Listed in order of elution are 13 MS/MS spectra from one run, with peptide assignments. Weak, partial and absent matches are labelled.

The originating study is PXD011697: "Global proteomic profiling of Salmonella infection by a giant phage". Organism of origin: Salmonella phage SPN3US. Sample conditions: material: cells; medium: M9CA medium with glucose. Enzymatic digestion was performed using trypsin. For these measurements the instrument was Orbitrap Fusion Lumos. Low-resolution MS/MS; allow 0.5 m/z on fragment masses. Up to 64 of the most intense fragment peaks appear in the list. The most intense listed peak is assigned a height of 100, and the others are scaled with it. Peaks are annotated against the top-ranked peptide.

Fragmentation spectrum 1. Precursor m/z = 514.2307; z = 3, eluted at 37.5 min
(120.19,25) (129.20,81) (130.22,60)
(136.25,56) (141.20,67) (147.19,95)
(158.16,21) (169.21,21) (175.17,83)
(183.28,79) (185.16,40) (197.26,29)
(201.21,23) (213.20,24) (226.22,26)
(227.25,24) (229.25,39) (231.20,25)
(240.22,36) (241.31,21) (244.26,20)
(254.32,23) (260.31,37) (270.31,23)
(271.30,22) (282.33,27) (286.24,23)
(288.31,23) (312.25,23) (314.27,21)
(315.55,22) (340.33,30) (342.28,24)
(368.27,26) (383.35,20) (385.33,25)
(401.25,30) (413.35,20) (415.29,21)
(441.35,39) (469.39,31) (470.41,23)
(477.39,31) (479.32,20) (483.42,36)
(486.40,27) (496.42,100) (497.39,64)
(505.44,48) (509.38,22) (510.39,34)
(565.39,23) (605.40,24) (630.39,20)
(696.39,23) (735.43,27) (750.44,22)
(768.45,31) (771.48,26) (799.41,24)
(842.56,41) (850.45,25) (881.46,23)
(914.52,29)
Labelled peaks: none made
Peptide call: no reliable match

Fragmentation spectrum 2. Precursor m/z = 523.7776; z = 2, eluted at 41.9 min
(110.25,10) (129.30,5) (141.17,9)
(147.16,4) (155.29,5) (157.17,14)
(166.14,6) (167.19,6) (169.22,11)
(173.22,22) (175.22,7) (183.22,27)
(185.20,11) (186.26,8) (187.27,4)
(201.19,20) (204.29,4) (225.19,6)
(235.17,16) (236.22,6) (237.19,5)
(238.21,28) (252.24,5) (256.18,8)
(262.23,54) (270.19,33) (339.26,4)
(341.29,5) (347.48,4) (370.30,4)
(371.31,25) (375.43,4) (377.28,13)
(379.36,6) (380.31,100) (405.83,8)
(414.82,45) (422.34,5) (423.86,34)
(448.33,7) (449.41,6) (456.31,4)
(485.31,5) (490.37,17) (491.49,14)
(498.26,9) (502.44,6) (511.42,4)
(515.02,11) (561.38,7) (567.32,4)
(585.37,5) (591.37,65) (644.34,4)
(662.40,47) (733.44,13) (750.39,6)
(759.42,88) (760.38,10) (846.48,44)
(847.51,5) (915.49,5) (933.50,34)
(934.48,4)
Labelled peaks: none made
Peptide call: no confident match

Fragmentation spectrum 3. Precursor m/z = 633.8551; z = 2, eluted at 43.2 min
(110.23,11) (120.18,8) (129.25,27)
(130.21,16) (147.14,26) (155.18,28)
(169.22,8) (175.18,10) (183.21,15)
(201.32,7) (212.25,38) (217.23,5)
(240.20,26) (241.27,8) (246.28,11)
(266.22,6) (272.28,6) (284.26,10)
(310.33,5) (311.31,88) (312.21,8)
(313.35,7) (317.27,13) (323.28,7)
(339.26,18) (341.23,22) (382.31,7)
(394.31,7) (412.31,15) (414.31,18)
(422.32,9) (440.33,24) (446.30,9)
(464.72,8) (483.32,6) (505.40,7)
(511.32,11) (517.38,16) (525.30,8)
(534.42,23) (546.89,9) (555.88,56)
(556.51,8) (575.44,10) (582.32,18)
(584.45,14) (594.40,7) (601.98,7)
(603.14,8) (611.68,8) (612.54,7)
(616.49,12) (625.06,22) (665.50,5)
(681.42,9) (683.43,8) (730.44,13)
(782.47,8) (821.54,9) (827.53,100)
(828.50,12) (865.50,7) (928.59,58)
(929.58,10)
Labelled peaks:
ion	m/z
y8	827.53
a2	155.18
b4	440.33
precursor-H2O²⁺	625.06
y8²⁺	414.31
b2	183.21
a4	412.31
y7	730.44
y8+i	828.50
y1	175.18
b3	284.26
b4-H2O	422.32
b3-H2O	266.22
Peptide call: [Gln->pyro-Glu]-QATRPLTAGGRR
Certainty: about even, 40%
Close rivals: anything else, about even, 60%

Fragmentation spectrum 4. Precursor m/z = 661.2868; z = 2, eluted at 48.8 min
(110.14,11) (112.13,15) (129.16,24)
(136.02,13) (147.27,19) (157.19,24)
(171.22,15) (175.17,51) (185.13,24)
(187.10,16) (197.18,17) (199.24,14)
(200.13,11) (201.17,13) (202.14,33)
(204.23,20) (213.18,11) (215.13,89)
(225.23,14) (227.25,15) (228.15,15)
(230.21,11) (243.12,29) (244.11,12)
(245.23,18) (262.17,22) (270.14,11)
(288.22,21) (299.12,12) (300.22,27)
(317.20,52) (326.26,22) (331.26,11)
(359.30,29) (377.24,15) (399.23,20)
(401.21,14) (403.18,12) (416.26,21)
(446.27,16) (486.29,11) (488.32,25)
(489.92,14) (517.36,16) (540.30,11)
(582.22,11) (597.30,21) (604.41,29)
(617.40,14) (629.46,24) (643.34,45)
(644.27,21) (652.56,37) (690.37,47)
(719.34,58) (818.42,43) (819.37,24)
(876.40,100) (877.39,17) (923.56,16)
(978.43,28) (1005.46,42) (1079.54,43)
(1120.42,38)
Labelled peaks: none made
Peptide call: unknown

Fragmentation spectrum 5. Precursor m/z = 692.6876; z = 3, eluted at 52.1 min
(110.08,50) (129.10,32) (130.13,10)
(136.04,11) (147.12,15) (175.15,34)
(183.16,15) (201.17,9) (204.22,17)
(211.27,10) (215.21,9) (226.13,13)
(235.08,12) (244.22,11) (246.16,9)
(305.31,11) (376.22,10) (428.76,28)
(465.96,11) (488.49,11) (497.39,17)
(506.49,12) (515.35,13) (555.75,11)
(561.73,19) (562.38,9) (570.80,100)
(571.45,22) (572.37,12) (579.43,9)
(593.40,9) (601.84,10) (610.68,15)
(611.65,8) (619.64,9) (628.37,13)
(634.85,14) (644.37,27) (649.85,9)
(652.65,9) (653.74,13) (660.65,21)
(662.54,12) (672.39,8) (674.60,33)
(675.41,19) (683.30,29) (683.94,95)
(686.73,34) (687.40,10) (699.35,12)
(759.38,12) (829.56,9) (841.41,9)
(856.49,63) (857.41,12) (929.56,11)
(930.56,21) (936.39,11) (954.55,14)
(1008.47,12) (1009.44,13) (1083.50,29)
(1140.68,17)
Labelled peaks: none made
Peptide call: unidentified

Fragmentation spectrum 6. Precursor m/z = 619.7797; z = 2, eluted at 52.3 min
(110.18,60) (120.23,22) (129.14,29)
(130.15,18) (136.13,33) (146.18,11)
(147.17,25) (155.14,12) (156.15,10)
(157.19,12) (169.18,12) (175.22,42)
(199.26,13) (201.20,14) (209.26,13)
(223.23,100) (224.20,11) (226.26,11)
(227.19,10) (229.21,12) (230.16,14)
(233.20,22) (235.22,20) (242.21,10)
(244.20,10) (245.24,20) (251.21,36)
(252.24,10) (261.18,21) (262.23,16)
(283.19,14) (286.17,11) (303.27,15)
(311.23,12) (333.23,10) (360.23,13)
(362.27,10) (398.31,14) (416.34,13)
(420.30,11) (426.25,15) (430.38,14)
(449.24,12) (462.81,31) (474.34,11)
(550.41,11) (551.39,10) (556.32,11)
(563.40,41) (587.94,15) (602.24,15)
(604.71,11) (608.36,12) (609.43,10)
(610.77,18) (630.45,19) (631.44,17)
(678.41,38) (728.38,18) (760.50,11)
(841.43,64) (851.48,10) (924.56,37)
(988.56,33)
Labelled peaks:
ion	m/z
a2	223.23
y6	841.43
y1	175.22
y4	563.40
y5	678.41
b2	251.21
y7	988.56
immonium Y	136.13
b2-H2O	233.20
immonium F	120.23
precursor-H2O²⁺	610.77
y2	303.27
b3 or y3-H2O	398.31
y3	416.34
y1-H2O	157.19
Peptide call: SYM[Oxidation]YDFIQR
Certainty: almost certain, 98%
Formula: C56H79N13O17S
Theoretical neutral mass: 1237.5438 Da
Order taken from the database: S1-Y2

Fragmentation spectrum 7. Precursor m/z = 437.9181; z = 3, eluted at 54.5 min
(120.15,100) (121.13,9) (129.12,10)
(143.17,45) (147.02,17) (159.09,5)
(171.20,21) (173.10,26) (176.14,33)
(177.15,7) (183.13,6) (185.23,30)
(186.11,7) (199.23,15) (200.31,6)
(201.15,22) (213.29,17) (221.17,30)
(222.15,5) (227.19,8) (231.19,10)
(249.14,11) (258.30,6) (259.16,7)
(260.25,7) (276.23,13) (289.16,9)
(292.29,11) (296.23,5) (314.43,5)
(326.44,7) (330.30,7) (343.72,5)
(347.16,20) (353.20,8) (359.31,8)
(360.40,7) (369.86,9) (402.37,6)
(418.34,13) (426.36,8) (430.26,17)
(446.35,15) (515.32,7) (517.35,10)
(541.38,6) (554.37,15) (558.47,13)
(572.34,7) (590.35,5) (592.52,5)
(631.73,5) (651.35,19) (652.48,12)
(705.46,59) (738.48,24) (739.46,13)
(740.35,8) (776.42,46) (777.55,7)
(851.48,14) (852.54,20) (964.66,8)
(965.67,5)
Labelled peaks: none made
Peptide call: not identified

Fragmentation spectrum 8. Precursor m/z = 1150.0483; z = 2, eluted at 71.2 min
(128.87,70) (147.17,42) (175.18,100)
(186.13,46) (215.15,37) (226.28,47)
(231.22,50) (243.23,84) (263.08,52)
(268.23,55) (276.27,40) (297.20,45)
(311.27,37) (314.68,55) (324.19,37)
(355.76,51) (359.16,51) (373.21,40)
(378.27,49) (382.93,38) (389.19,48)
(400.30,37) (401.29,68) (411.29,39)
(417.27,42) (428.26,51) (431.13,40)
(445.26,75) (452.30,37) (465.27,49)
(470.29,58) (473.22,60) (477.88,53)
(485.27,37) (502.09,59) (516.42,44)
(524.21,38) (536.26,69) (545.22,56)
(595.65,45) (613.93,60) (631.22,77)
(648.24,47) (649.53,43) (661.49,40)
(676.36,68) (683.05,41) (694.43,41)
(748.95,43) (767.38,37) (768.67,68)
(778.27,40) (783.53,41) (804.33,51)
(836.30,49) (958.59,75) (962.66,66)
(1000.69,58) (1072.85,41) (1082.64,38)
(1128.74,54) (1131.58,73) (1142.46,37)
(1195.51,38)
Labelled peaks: none made
Peptide call: no confident match

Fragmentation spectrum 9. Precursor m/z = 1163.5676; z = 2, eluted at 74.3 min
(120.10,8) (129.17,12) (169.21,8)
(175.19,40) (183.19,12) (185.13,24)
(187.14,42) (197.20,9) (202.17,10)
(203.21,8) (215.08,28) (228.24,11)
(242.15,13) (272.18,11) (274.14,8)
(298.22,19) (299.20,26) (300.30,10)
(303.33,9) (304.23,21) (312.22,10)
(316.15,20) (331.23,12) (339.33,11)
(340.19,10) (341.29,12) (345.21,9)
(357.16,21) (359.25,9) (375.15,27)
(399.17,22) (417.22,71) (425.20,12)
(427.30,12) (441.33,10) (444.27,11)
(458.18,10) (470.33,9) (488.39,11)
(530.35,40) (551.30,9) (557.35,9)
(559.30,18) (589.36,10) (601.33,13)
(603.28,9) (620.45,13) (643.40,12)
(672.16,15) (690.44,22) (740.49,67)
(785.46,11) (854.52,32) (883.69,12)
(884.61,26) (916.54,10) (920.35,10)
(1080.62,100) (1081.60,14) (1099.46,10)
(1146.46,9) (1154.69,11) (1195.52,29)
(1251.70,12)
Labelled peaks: none made
Peptide call: unidentified

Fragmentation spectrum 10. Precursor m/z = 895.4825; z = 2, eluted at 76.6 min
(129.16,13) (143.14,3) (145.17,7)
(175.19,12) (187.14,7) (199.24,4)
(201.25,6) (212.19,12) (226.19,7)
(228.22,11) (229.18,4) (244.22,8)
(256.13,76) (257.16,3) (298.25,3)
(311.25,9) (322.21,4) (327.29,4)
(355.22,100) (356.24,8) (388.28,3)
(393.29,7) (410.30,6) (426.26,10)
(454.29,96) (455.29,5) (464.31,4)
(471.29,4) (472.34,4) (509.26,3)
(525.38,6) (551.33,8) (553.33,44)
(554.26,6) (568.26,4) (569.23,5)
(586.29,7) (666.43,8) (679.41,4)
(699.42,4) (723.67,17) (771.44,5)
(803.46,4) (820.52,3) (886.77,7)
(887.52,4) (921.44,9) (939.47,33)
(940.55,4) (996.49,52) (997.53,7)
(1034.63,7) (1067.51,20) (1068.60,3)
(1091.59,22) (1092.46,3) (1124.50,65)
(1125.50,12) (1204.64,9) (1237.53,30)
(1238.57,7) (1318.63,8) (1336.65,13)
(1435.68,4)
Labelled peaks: none made
Peptide call: unidentified

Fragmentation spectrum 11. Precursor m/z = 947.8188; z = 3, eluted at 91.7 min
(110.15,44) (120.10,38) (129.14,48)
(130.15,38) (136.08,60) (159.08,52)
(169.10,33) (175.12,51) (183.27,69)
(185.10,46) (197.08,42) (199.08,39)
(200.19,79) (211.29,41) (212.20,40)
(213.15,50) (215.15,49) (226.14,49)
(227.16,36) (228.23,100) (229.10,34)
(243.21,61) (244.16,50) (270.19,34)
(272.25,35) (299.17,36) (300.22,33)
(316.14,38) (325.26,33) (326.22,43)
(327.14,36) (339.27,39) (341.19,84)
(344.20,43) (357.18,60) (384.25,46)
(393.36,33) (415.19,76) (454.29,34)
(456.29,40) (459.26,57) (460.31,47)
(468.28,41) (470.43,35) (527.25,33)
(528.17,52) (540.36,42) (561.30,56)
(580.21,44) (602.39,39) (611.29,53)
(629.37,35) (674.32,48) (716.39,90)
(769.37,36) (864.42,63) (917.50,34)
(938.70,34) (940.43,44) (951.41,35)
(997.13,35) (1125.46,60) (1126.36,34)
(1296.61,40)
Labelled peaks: none made
Peptide call: no confident match

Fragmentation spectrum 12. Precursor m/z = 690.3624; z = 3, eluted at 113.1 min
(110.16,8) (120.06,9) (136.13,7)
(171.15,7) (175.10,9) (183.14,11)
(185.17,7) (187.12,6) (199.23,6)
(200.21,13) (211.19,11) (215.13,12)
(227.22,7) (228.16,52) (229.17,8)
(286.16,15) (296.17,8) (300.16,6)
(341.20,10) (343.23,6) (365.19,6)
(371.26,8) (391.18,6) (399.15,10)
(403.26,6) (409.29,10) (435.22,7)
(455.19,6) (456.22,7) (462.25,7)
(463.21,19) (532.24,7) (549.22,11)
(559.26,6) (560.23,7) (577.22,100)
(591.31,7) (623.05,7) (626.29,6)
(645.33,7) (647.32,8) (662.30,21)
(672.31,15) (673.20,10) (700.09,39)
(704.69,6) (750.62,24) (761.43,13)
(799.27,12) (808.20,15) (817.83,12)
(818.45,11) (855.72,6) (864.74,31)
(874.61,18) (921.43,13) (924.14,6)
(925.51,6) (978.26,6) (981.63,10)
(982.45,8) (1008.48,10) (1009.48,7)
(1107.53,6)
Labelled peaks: none made
Peptide call: no confident match

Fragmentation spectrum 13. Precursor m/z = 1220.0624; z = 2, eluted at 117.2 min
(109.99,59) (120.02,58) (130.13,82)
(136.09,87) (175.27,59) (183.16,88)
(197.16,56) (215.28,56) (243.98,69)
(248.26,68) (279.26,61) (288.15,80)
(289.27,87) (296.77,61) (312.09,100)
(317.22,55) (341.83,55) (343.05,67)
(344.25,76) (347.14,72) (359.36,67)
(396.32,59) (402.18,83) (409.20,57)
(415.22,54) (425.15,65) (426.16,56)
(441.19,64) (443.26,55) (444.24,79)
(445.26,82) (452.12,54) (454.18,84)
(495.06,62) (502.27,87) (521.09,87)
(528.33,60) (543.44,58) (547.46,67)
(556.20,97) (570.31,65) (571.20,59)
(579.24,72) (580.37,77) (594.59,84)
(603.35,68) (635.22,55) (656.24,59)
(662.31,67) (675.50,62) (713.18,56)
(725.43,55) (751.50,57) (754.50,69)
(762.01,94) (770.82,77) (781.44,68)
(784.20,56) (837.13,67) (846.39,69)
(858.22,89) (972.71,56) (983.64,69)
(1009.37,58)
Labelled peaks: none made
Peptide call: unknown